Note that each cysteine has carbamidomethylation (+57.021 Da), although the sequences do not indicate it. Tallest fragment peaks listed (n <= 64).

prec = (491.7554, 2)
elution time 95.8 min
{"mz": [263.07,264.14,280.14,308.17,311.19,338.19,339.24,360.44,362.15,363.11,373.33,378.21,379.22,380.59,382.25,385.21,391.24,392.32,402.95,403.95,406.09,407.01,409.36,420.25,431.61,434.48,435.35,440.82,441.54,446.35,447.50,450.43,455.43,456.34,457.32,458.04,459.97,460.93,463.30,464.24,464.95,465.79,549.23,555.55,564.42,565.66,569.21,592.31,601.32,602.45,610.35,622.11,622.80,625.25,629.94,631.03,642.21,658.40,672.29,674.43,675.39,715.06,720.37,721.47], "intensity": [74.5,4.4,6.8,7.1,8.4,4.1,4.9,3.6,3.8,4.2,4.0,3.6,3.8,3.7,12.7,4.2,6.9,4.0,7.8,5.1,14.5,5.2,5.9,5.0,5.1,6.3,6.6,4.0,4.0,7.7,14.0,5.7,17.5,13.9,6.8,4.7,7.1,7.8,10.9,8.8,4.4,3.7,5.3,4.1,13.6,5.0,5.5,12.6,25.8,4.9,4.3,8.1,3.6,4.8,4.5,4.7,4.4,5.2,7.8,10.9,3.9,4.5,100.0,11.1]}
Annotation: 263.07 is y2 +PF, 391.24 is y3 +Q, 601.32 is y5 +PI, 672.29 is y6 +A, 311.19 is b2 +YF, 382.25 is b3 +A, 592.31 is b5 +PI, 720.37 is b6 +Q, 602.45 is y5 isotope, 721.47 is b6 isotope
Likeliest peptide: YFAPIQPF 90%
Modifications: none | Formula: C51H67N9O11 | Monoisotopic mass: 981.4960 Da | Share of listed intensity explained: 44% | Bond coverage: 4 of 7 | Protein: Uncharacterized protein (mhp479, Q600H6) | Location: 34-41 | Protein's organism: Mesomycoplasma hyopneumoniae | Precursor neutral mass: 981.496 Da | Cleavage: one end was not made by the enzyme

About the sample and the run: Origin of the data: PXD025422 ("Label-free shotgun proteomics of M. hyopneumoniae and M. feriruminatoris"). The study's record names Mesomycoplasma hyopneumoniae 232 and Mycoplasma feriruminatoris. Sample details: strain: 232; material: cells; medium: Hayflick medium without glucose with 0.5% sodium pyruvate; time: 48 h growth. The digesting enzyme was trypsin. Instrument = LTQ Orbitrap Velos; fragmentation = CID. The fragment scans are low resolution (about ±0.5 m/z).